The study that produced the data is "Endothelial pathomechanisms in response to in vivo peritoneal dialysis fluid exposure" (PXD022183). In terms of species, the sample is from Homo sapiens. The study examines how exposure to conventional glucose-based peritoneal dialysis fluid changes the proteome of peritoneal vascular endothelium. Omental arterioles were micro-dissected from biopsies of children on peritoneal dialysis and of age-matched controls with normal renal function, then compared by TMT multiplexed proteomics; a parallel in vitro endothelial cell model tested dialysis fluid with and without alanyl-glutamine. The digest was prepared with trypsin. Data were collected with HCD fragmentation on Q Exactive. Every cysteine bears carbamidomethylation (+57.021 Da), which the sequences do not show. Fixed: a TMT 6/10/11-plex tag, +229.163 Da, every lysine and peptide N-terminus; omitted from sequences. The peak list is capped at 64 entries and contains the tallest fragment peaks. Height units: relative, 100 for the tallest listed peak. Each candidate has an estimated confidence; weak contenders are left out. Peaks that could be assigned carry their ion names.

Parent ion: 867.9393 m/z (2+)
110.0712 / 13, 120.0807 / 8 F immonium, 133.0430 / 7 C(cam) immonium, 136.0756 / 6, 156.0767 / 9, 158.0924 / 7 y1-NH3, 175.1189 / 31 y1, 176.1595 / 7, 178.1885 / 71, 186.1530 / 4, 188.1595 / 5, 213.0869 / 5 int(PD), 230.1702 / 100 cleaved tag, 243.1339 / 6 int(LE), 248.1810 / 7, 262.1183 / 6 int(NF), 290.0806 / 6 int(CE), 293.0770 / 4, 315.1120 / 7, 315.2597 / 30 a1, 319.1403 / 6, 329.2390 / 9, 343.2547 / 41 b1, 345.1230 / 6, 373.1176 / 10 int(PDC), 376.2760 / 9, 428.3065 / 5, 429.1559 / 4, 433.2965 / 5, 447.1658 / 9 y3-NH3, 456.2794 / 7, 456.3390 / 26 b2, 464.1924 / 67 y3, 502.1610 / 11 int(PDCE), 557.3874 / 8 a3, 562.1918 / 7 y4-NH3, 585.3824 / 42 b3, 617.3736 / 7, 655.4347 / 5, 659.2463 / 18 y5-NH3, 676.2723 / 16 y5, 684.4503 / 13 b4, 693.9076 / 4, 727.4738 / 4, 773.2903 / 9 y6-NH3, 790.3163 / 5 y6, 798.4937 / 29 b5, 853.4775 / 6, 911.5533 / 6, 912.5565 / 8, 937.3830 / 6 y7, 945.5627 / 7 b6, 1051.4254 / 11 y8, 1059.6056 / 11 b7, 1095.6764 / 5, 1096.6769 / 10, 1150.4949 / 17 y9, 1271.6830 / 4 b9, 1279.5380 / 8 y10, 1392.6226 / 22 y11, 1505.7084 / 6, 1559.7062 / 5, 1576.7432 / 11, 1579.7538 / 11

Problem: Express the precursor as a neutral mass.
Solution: From (m/z − 1.00728) × 2 we get 1733.864 Da.

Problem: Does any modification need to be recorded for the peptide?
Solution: None.

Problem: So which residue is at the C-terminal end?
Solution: R = arginine.

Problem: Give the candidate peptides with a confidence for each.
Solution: ILEVNFNPDCER
Reliability: 0.99

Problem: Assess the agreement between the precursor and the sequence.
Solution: Using the theoretical m/z of 867.9378, one obtains an error of +1.8 ppm.

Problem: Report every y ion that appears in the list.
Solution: y1, y3, y5, y6, y7, y8, y9, y10 and y11.